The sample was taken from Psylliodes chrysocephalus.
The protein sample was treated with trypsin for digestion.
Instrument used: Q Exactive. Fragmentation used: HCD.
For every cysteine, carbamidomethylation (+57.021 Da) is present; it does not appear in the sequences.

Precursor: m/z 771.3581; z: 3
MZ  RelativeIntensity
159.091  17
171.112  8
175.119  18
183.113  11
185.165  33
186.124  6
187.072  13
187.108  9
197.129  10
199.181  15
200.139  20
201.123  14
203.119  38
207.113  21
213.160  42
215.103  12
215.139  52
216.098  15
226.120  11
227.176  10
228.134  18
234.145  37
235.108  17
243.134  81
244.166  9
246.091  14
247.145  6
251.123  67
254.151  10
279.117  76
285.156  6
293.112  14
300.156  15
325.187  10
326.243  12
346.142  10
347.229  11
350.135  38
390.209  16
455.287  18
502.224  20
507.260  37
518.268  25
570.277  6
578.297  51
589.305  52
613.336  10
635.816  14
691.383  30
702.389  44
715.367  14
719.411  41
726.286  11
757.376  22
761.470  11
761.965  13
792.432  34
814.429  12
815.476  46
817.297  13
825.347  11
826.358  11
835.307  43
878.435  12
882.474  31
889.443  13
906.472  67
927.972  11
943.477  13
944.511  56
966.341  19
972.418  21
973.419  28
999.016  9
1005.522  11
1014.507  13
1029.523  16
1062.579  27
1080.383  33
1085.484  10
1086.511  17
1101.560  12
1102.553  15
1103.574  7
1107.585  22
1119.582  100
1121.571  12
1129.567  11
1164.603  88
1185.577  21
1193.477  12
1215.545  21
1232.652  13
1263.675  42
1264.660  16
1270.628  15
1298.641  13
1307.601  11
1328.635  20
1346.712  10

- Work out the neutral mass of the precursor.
  From (m/z − 1.00728) × 3 we get 2311.052 Da.

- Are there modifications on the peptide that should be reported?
  No, none to report.

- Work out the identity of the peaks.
  234.145: y2; 347.229: y3; 507.260: y4; 578.297: y5; 691.383: y6; 792.432: y7; 906.472: y8; 1119.582: y11; 1346.712: y13; 187.072: b2; 300.156: b3; 835.307: b8; 966.341: b9; 1080.383: b10; 1193.477: b11; 889.443: y8-NH3; 1102.553: y11-NH3; 817.297: b8-H2O; 228.134: int. IGG; 285.156: int. NIG

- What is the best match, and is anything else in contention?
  {"EGICGSCAMNIGGVNTLACISK": "99%"}
Probable co-eluting peptide: FMVGYELLAQSQR [z=2] - 175.119: y1; 279.117: b2; 390.209: y3; 518.268: y4; 589.305: y5; 702.389: y6; 815.476: y7; 944.511: y8; 1107.585: y9; 1164.603: y10; 1263.675: y11